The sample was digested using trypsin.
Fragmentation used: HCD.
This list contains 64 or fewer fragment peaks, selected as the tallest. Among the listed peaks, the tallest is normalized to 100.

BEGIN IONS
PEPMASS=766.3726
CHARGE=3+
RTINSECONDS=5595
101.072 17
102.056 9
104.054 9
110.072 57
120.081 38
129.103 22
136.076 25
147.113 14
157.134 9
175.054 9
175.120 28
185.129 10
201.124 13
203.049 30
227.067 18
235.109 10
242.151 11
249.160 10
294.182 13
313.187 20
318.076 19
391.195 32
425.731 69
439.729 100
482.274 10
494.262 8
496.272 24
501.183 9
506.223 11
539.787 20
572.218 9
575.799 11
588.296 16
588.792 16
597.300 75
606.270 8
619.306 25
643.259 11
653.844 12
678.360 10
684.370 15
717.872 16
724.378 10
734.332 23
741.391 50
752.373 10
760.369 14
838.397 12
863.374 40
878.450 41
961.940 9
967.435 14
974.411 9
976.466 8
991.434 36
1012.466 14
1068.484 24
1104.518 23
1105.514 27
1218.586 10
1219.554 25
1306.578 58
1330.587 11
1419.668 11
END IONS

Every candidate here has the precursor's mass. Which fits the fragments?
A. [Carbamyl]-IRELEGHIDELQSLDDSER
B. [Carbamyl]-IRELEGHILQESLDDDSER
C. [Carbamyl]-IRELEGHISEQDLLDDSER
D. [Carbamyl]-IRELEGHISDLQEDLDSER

It is D, [Carbamyl]-IRELEGHISDLQEDLDSER. The b and y ion matches total 11 for A, 10 for B, 13 for C and 20 for D.

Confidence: confident, 99%
Assignments: 175.120 (y1 +R) | 391.195 (y3 +SE) | 506.223 (y4 +D) | 619.306 (y5 +L) | 734.332 (y6 +D) | 863.374 (y7 +E) | 991.434 (y8 +Q) | 1104.518 (y9 +L) | 1219.554 (y10 +D) | 1306.578 (y11 +S) | 1419.668 (y12 +I) | 684.370 (b5) | 741.391 (b6 +G) | 878.450 (b7 +H) | 439.729 (b7^2+) | 496.272 (b8^2+ +I) | 539.787 (b9^2+ +S) | 597.300 (b10^2+ +D) | 653.844 (b11^2+ +L) | 717.872 (b12^2+ +Q) | 974.411 (y8-NH3) | 588.296 (b10-H2O^2+) | 588.792 (b10-NH3^2+) | 129.103 (a1) | 760.369 (prec-H2O^3+) | 201.124 (int(IS)) | 242.151 (int(LQ)) | 101.072 (Imm-Q) | 102.056 (Imm-E) | 110.072 (Imm-H) | 1105.514 (y9 M+1)